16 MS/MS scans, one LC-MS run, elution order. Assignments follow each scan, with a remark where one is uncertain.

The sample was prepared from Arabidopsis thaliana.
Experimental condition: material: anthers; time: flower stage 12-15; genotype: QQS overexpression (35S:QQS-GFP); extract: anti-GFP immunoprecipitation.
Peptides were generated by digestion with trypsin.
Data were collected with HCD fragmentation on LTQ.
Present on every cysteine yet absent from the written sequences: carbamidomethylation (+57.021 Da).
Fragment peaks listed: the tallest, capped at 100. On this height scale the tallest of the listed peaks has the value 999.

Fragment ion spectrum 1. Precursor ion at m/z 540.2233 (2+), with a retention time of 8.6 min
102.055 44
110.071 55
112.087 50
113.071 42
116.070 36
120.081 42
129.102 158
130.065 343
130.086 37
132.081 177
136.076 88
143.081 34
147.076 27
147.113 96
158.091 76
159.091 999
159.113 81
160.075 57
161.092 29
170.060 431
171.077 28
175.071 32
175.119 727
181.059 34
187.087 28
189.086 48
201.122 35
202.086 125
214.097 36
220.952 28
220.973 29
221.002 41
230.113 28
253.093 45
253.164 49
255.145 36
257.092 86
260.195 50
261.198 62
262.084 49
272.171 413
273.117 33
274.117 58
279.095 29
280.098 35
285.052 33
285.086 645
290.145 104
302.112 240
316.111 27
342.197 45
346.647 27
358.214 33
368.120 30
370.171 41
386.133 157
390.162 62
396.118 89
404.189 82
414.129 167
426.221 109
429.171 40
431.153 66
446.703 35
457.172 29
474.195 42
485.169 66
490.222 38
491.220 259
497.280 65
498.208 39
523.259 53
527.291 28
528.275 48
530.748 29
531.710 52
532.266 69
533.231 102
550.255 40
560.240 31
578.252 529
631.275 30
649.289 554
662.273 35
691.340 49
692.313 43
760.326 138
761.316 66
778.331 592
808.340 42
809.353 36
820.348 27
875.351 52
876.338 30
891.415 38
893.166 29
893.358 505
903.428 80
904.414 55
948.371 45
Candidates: {"WDEASSNDR": "firm"}
PTMs: none
Interpreted peaks: 102.055 imm(E), 112.087 imm(R-NH3), 147.076 int(SS-CO), 158.091 y1-NH3, 159.091 imm(W), 175.071 int(SS), 175.119 y1, 273.117 y2-NH3, 274.117 a2, 290.145 y2, 302.112 b2, 316.111 int(DEA), 404.189 y3, 431.153 b3, 474.195 y4-NH3, 491.220 y4, 531.710 precursor-NH3²⁺, 560.240 y5-H2O, 578.252 y5, 631.275 y6-H2O, 649.289 y6, 760.326 y7-H2O, 778.331 y7, 875.351 y8-H2O, 876.338 y8-NH3, 893.358 y8

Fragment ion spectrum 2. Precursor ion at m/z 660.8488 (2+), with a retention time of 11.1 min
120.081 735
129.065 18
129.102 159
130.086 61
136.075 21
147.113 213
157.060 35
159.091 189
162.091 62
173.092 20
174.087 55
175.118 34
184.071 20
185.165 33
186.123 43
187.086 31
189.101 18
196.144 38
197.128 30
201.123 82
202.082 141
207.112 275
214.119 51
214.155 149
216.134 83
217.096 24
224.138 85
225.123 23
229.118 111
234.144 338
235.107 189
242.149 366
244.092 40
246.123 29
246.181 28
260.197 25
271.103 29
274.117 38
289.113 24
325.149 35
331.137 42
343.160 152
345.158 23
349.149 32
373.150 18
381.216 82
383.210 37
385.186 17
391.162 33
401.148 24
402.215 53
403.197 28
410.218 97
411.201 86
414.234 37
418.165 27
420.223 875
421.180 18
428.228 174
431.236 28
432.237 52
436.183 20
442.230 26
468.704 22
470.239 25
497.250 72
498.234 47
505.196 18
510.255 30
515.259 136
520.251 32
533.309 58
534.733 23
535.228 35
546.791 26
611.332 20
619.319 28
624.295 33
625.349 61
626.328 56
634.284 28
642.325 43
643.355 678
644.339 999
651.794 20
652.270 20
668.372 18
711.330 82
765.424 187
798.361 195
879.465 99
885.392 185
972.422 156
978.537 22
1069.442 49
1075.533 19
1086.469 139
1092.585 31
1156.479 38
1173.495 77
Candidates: {"VENVNPGHEVVK": "good"}
PTMs: none
Taxon: Arabidopsis thaliana
Interpreted peaks: 129.102 y1-H2O, 130.086 y1-NH3, 147.113 y1, 201.123 a2, 229.118 b2, 246.181 y2, 325.149 b3-H2O, 343.160 b3, 383.210 y7²⁺, 414.234 a4, 431.236 y8-H2O²⁺, 442.230 b4, 546.791 y10²⁺, 668.372 y6, 765.424 y7, 879.465 y8, 978.537 y9, 1092.585 y10
Likely also present: FSNSSSSNEFSK, 2+, precursor 660.79. Ions: 234.144 y2, 235.107 b2, 349.149 b3, 381.216 y3, 436.183 b4, 510.255 y4, 624.295 y5, 711.330 y6, 798.361 y7, 885.392 y8, 972.422 y9, 1086.469 y10, 1173.495 y11

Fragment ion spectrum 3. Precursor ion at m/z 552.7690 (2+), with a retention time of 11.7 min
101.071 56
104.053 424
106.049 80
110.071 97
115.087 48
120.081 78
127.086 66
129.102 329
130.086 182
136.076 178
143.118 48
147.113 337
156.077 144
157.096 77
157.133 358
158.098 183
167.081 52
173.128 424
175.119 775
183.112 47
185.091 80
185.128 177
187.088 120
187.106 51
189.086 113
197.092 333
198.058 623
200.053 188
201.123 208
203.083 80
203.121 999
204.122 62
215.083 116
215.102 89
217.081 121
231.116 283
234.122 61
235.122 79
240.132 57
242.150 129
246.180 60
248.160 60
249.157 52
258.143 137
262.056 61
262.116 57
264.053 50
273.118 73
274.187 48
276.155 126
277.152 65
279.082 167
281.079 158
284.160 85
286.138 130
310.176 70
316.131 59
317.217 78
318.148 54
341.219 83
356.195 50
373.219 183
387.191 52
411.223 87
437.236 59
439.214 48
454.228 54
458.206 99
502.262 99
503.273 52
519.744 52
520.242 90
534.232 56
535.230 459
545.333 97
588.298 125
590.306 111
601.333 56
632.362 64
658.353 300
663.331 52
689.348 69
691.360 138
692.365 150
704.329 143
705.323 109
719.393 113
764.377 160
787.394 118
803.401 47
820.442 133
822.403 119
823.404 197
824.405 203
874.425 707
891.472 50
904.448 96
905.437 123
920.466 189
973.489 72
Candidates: {"MVSEGVEPTR": "firm"}
PTMs: none
Interpreted peaks: 104.053 imm(M), 175.119 y1, 203.121 a2, 204.122 a2 iso1, 231.116 b2, 286.138 int(EGV), 318.148 b3, 356.195 y3-NH3, 373.219 y3, 502.262 y4, 601.333 y5, 658.353 y6, 787.394 y7, 874.425 y8, 973.489 y9

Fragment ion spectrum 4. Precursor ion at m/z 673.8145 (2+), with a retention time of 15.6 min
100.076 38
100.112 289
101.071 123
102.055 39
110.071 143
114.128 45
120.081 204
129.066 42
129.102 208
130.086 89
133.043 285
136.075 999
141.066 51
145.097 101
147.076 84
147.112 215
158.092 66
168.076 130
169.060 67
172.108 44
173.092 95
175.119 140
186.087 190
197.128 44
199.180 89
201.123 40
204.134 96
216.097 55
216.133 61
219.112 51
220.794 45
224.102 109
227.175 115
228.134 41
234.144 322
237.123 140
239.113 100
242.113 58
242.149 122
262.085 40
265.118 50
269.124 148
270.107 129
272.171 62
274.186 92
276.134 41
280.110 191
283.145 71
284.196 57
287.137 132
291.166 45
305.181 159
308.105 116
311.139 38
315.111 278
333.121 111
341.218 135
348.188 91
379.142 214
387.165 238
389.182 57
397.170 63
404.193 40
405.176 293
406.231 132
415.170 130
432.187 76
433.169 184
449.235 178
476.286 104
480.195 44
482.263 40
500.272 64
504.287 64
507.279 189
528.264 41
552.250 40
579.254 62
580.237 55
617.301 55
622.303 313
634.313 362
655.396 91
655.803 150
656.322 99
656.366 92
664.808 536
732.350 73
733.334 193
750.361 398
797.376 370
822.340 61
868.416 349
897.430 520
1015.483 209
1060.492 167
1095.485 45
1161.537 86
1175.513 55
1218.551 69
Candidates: {"QGTYFQDTTASK": "firm"}
PTMs: none
Interpreted peaks: 101.071 a1, 120.081 imm(F), 129.102 y1-H2O, 130.086 y1-NH3, 136.075 imm(Y), 145.097 int(TA-CO), 147.112 y1, 158.092 a2, 168.076 b2-H2O, 169.060 b2-NH3, 173.092 int(TA), 186.087 b2, 216.133 y2-H2O, 234.144 y2, 237.123 int(TY-CO), 265.118 int(TY), 269.124 b3-H2O, 270.107 b3-NH3, 276.134 int(FQ), 283.145 int(YF-CO), 287.137 b3, 305.181 y3, 311.139 int(YF), 406.231 y4, 432.187 b4-H2O, 433.169 b4-NH3, 507.279 y5, 579.254 b5-H2O, 580.237 b5-NH3, 622.303 y6, 664.808 precursor-H2O²⁺, 732.350 y7-H2O, 733.334 y7-NH3, 750.361 y7, 822.340 b7-H2O, 897.430 y8, 1060.492 y9, 1161.537 y10, 1218.551 y11

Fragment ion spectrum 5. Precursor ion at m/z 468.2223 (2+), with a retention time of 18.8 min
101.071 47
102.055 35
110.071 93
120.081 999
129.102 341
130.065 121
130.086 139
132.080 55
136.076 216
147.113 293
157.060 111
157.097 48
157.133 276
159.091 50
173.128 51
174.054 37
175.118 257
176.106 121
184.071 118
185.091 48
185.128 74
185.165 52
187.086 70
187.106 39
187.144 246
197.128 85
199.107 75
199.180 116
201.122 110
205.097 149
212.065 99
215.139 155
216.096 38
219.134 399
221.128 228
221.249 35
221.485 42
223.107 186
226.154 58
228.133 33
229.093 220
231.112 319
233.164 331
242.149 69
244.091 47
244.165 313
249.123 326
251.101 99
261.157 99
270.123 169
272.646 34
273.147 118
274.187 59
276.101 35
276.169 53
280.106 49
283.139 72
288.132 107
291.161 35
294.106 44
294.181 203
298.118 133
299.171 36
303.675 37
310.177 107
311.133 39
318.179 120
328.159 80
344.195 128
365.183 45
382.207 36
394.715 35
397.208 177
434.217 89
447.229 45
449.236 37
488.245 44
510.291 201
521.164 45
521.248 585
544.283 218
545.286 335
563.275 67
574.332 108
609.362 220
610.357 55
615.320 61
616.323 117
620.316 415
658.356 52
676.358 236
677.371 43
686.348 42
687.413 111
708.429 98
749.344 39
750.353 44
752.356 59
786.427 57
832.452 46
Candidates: {"EWVSCVR": "good"}
PTMs: only the fixed ones
Interpreted peaks: 102.055 a1, 159.091 imm(W), 175.118 y1, 274.187 y2, 288.132 a2, 298.118 b2-H2O, 434.217 y3, 521.248 y4, 620.316 y5
Likely also present: NNVVLSYK, 2+, precursor 468.76. Ions: 147.113 y1, 229.093 b2, 310.177 y2, 328.159 b3, 397.208 y3, 510.291 y4, 609.362 y5, 708.429 y6

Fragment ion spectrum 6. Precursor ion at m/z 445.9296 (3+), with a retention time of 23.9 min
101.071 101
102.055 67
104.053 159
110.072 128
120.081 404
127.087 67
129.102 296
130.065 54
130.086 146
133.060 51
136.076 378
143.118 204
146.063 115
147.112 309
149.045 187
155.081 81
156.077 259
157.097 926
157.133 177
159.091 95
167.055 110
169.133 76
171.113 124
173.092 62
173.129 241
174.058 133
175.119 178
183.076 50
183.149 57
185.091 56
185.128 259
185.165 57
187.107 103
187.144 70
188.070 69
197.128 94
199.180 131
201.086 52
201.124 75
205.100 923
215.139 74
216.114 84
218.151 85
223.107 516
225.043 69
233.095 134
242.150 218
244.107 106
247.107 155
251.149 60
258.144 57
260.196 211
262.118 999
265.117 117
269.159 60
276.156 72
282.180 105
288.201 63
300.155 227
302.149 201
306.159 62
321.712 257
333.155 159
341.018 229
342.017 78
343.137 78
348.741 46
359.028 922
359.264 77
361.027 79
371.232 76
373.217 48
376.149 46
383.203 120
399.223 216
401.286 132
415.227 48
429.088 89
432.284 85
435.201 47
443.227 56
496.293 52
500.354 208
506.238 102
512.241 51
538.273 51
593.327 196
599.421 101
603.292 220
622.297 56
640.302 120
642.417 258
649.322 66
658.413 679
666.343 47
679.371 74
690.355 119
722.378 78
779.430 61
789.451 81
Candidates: {"LHSGSTGPVVIIR": "good"}
PTMs: none
Interpreted peaks: 110.072 imm(H), 175.119 y1, 251.149 b2, 288.201 y2, 348.741 y6²⁺, 401.286 y3, 500.354 y4, 599.421 y5, 622.297 b7-H2O, 640.302 b7

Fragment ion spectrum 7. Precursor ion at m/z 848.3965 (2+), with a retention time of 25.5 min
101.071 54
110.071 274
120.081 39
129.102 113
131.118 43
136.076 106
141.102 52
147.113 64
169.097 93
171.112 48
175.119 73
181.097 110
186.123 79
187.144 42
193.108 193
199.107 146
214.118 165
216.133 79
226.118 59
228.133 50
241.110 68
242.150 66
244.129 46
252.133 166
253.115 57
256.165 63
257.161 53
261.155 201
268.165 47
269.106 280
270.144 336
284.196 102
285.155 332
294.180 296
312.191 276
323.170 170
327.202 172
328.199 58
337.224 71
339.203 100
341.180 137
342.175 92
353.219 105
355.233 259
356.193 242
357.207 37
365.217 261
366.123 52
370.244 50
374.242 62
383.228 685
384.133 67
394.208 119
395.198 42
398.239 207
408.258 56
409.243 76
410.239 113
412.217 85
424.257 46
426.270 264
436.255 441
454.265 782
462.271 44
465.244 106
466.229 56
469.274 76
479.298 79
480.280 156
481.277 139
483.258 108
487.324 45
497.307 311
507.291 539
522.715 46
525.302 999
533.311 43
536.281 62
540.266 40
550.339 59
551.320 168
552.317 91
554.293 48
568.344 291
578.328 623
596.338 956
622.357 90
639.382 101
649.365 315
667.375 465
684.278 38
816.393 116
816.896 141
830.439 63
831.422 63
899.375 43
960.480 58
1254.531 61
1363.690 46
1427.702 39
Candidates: {"HMDGSGVNTYM(ox)LINK": "good"}
PTMs: oxidation on M11
Interpreted peaks: 110.071 imm(H), 129.102 y1-H2O, 136.076 imm(Y), 147.113 y1, 241.110 a2, 244.129 y2-NH3, 261.155 y2, 269.106 b2, 357.207 y3-NH3, 366.123 b3-H2O, 374.242 y3, 384.133 b3, 487.324 y4, 522.715 b10-H2O²⁺, 684.278 b7, 816.393 precursor-CH4SO²⁺, 816.896 precursor-CH4SO²⁺ iso1, 899.375 b9, 1363.690 y13-CH4SO, 1427.702 y13

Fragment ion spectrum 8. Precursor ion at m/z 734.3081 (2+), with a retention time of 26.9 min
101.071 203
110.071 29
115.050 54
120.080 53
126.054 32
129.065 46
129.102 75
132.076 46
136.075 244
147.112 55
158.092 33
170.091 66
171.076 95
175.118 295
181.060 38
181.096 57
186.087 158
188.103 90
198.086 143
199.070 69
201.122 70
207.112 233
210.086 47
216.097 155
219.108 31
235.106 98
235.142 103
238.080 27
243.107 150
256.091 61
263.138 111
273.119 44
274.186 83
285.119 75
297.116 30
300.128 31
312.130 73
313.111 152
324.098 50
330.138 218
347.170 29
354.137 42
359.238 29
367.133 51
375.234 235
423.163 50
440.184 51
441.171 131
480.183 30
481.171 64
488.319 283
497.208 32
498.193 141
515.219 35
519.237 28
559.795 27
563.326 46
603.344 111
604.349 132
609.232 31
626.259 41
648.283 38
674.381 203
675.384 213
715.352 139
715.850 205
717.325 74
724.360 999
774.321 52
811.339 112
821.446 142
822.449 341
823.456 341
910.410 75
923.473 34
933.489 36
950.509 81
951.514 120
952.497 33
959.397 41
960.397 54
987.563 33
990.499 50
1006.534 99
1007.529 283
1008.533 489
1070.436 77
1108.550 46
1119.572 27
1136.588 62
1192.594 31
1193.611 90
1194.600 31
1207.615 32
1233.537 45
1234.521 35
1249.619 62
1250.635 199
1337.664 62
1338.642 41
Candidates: {"SFYCVYEQEDK": "good"}
PTMs: only the fixed ones
Interpreted peaks: 101.071 imm(Q), 120.080 imm(F), 129.102 y1-H2O, 136.075 imm(Y), 147.112 y1, 207.112 a2, 235.106 b2, 519.237 y4, 648.283 y5, 811.339 y6, 910.410 y7, 1070.436 y8

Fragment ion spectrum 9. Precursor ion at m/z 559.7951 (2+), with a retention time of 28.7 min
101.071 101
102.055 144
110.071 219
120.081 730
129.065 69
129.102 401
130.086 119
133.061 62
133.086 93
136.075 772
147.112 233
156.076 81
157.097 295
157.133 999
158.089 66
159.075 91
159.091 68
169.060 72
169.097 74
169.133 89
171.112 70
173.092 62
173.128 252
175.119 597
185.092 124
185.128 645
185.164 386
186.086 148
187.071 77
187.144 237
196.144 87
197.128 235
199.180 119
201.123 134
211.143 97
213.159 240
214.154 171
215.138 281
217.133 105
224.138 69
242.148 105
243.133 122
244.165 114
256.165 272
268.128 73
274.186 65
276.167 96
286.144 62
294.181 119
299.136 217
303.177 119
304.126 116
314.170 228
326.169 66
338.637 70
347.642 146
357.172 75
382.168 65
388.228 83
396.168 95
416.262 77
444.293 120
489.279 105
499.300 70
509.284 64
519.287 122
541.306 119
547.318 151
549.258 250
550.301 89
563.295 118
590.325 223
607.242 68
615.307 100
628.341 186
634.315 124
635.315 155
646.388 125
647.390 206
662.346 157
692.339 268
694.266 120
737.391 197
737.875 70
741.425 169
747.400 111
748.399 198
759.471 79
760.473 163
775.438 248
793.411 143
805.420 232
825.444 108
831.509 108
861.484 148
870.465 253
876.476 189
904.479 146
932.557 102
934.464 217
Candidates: {"ALEIEM(ox)LQR": "firm"}
PTMs: oxidation on M6
Interpreted peaks: 101.071 imm(Q), 102.055 imm(E), 157.133 a2, 175.119 y1, 185.128 b2, 303.177 y2, 314.170 b3, 416.262 y3, 499.300 y4-CH4SO, 563.295 y4, 628.341 y5-CH4SO, 692.339 y5, 741.425 y6-CH4SO, 805.420 y6, 870.465 y7-CH4SO, 934.464 y7

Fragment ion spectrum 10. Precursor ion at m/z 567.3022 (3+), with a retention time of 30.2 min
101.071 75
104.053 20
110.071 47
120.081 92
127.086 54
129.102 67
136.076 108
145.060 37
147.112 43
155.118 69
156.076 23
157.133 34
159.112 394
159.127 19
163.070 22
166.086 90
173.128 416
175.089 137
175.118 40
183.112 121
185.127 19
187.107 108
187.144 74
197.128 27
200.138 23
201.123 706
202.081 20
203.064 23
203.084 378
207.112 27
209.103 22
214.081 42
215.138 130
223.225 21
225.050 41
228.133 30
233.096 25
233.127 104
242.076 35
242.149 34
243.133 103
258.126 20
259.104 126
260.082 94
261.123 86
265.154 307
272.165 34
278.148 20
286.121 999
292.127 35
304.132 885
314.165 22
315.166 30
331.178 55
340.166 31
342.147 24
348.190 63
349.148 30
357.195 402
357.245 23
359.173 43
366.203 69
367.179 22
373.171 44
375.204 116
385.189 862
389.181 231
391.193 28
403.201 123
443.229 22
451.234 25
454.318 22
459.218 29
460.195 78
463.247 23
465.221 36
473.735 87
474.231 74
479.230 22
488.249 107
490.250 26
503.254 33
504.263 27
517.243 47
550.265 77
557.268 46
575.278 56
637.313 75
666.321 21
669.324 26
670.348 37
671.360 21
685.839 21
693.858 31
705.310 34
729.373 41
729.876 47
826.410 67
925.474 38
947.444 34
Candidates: {"IEAIGYQVGHQLSER": "fair"}
Interpreted peaks: 101.071 imm(Q), 110.071 imm(H), 136.076 imm(Y), 175.118 y1, 215.138 a2, 243.133 b2, 314.165 b3, 391.193 y3, 463.247 y8²⁺, 637.313 y11²⁺, 693.858 y12²⁺, 729.373 y13²⁺, 729.876 y13²⁺ iso1, 826.410 y7, 925.474 y8

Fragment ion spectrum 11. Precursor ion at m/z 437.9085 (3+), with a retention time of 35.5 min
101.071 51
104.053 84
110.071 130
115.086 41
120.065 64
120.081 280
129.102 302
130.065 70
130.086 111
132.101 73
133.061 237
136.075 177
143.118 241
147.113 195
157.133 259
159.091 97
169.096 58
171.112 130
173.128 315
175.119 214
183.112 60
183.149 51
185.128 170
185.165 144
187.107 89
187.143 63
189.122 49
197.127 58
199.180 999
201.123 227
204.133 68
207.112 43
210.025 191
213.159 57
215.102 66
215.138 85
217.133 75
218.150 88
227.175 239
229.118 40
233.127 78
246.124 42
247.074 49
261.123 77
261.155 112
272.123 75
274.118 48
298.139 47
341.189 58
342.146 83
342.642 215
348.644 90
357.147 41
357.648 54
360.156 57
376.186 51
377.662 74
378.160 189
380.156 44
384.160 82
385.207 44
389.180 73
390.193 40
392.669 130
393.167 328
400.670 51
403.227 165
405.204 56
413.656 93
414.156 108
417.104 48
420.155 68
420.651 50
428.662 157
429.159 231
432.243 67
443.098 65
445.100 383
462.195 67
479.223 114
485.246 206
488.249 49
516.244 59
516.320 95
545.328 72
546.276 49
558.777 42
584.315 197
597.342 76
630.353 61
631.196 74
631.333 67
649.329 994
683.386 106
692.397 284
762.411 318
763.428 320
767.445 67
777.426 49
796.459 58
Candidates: {"LGVDMLVVGSHGK": "good"}
PTMs: none
Taxon: Arabidopsis thaliana
Interpreted peaks: 104.053 imm(M), 110.071 imm(H), 129.102 y1-H2O, 130.086 y1-NH3, 143.118 a2, 147.113 y1, 171.112 b2, 187.107 y2-NH3, 204.133 y2, 341.189 y3, 385.207 b4, 485.246 y5, 488.249 a5, 516.244 b5, 584.315 y6, 683.386 y7, 796.459 y8
Likely also present: LAFIDVAK, 2+, precursor 438.76. Ions: 185.128 b2, 218.150 y2, 432.243 y4, 545.328 y5, 692.397 y6, 763.428 y7

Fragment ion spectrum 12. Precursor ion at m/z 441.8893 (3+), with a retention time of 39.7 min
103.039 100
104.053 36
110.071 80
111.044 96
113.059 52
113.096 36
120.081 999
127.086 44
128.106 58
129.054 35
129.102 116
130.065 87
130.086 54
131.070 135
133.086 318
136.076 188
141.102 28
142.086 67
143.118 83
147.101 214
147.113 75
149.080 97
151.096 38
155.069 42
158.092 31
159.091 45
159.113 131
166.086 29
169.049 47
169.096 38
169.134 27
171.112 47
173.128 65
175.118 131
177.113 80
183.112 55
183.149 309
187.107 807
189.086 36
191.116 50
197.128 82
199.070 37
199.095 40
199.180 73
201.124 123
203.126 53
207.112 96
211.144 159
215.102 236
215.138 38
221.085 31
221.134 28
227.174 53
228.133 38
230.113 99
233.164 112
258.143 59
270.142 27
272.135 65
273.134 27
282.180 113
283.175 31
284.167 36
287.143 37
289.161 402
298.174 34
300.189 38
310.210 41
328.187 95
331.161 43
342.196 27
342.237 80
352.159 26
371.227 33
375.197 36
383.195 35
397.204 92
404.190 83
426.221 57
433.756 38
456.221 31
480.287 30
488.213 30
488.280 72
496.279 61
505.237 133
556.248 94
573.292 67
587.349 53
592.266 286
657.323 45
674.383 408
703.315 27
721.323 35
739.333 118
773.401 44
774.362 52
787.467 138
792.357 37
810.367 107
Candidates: {"DVLSVAFSTDNR": "firm"}
PTMs: none
Interpreted peaks: 120.081 imm(F), 158.092 y1-NH3, 175.118 y1, 187.107 a2, 215.102 b2, 258.143 int(SVA), 272.135 y2-NH3, 289.161 y2, 300.189 a3, 328.187 b3, 371.227 int(LSVA), 397.204 b4-H2O, 404.190 y3, 488.213 y4-NH3, 496.279 b5-H2O, 505.237 y4, 592.266 y5, 721.323 y6-H2O, 739.333 y6, 792.357 y7-H2O, 810.367 y7

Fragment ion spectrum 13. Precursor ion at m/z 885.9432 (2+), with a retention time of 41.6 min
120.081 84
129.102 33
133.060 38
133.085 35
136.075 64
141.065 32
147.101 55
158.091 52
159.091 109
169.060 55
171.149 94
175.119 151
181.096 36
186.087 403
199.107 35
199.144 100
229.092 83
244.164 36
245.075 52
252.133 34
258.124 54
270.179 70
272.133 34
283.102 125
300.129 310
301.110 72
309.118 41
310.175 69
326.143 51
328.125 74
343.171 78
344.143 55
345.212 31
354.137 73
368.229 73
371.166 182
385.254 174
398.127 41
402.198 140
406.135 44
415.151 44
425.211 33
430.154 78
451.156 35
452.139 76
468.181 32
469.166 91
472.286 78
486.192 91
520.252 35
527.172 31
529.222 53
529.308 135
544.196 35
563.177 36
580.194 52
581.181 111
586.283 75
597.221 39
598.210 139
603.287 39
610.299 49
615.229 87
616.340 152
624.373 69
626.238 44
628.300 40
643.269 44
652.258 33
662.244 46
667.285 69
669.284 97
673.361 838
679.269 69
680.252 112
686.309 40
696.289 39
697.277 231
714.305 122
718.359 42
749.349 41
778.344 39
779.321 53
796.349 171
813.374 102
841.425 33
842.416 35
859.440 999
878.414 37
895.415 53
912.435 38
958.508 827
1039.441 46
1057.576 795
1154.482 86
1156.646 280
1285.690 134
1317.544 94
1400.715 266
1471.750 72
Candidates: {"ANNADEVVVWGSGSPLR": "firm"}
PTMs: none
Interpreted peaks: 158.091 a2, 159.091 imm(W), 169.060 b2-NH3, 171.149 int(VV-CO), 175.119 y1, 186.087 b2, 199.144 int(VV), 229.092 int(NN), 245.075 int(DE), 272.133 a3, 283.102 b3-NH3, 300.129 b3, 343.171 a4, 344.143 int(DEV), 354.137 b4-NH3, 368.229 y3-NH3, 371.166 b4, 385.254 y3, 430.154 int(NADE), 468.181 b5-H2O, 469.166 b5-NH3, 472.286 y4, 486.192 b5, 529.308 y5, 597.221 b6-H2O, 598.210 b6-NH3, 616.340 y6, 673.361 y7, 686.309 a7, 696.289 b7-H2O, 697.277 b7-NH3, 714.305 b7, 796.349 b8-NH3, 813.374 b8, 841.425 y8-H2O, 842.416 y8-NH3, 859.440 y8, 895.415 b9-NH3, 912.435 b9, 958.508 y9, 1057.576 y10, 1156.646 y11, 1285.690 y12, 1400.715 y13, 1471.750 y14

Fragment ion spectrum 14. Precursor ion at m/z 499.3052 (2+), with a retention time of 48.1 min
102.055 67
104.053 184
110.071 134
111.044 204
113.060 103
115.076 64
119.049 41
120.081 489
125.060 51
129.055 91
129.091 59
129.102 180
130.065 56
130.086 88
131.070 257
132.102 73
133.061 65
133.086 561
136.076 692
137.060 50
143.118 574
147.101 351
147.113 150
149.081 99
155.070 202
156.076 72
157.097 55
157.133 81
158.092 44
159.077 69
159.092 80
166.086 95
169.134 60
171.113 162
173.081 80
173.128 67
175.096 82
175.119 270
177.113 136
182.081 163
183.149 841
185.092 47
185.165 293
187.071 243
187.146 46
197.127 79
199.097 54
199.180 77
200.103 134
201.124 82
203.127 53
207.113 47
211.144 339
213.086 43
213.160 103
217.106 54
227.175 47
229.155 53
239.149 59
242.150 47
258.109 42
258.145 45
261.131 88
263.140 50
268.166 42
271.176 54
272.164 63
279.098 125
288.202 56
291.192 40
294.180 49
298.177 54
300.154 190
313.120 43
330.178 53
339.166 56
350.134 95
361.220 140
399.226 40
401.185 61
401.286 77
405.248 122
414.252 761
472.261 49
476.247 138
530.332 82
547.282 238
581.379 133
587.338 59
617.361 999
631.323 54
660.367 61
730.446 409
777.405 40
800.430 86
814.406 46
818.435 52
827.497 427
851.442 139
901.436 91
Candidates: {"GIPLSEILR": "firm"}
PTMs: none
Interpreted peaks: 102.055 imm(E), 143.118 a2, 158.092 y1-NH3, 171.113 b2, 175.119 y1, 268.166 b3, 271.176 y2-NH3, 288.202 y2, 298.177 int(PLS), 401.286 y3, 405.248 y7-H2O²⁺, 414.252 y7²⁺, 530.332 y4, 617.361 y5, 730.446 y6, 827.497 y7

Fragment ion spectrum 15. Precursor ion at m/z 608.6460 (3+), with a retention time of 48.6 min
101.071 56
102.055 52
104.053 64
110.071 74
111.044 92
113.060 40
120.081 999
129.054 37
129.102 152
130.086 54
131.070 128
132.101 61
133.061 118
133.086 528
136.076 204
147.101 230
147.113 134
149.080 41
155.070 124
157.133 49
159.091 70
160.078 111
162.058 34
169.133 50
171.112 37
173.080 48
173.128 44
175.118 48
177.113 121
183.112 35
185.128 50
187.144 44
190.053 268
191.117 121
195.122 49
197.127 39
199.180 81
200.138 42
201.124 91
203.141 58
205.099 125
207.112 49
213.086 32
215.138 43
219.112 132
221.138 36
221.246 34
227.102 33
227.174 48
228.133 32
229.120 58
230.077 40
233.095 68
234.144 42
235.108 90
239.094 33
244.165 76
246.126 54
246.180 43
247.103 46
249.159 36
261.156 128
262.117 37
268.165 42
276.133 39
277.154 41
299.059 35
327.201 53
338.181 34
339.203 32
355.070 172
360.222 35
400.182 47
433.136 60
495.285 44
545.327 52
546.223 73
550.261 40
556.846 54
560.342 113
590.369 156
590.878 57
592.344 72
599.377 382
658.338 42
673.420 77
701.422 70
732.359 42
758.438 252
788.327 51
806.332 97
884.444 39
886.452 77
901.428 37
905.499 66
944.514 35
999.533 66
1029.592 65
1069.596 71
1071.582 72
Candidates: {"LTQM(ox)NSDLFGGVDAIVK": "firm"}
PTMs: oxidation on M4
Interpreted peaks: 101.071 imm(Q), 104.053 imm(M), 120.081 imm(F), 129.102 y1-H2O, 130.086 y1-NH3, 147.113 y1, 187.144 a2, 197.127 b2-H2O, 215.138 b2, 246.180 y2, 262.117 int(FGG), 545.327 y5, 701.422 y7, 732.359 y14-H2O²⁺, 758.438 y8, 788.327 b7-H2O, 806.332 b7, 905.499 y9

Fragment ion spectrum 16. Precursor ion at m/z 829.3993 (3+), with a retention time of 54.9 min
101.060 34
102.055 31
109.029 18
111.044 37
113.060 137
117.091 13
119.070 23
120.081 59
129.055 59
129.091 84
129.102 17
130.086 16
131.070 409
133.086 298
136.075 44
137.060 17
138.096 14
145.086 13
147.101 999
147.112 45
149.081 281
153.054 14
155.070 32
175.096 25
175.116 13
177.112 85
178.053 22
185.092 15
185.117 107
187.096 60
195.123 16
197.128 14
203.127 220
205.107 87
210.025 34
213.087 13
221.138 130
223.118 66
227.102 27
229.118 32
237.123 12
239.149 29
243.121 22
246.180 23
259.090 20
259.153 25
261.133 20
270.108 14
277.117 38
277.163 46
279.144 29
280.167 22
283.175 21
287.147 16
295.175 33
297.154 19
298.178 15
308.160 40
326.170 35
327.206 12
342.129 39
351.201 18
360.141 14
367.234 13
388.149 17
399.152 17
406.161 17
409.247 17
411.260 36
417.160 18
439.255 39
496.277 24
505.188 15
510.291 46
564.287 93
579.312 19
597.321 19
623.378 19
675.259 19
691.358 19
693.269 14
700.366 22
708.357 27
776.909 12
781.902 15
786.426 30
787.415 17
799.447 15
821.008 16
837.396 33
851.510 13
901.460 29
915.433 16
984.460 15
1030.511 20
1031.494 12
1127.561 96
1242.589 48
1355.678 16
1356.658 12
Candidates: {"(pyro)-QTLLGTEEFEIDPEDYITYVK": "firm"}
PTMs: cyclisation to pyroglutamate on the N-terminus
Interpreted peaks: 102.055 imm(E), 120.081 imm(F), 129.102 y1-H2O, 130.086 y1-NH3, 136.075 imm(Y), 147.112 y1, 185.092 a2, 213.087 b2, 246.180 y2, 298.178 a3, 308.160 b3-H2O, 326.170 b3, 409.247 y3, 411.260 a4, 439.255 b4, 496.277 b5, 510.291 y4, 564.287 y9²⁺, 579.312 b6-H2O, 597.321 b6, 623.378 y5, 708.357 b7-H2O, 786.426 y6, 837.396 b8-H2O, 901.460 y7, 984.460 b9-H2O, 1030.511 y8, 1127.561 y9, 1242.589 y10, 1355.678 y11